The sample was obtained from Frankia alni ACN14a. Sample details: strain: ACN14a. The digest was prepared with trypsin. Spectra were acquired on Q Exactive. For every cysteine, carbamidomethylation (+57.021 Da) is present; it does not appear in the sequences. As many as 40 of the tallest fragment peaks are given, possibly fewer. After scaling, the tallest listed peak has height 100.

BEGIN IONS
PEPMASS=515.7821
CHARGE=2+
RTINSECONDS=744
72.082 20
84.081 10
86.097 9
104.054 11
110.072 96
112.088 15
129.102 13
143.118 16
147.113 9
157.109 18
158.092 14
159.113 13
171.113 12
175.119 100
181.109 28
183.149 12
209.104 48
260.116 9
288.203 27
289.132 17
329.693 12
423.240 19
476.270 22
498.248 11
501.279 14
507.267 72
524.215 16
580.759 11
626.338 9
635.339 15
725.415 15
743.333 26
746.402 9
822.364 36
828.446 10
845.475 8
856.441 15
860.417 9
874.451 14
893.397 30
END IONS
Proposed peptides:
- RQVGGAGVMR	very high, 99%
Chemical formula: C41H75N17O12S; Precursor mass error: -0.5 ppm; Share of listed intensity explained: 40%; Bonds covered: 5 of 9; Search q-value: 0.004; Protein's organism: Frankia alni; Neutral mass: 1029.550 Da; Stretches of unproven order: V3-G7
Fragment assignments:
y1 175.119
y8 746.402
y9 874.451
b7 626.338
b8 725.415
b9 856.441
y1-H2O 157.109
y1-NH3 158.092
y2-NH3 289.132
b4-H2O 423.240
p-NH3^2 507.267
imm. V 72.082
imm. M 104.054
imm. R-NH3 112.088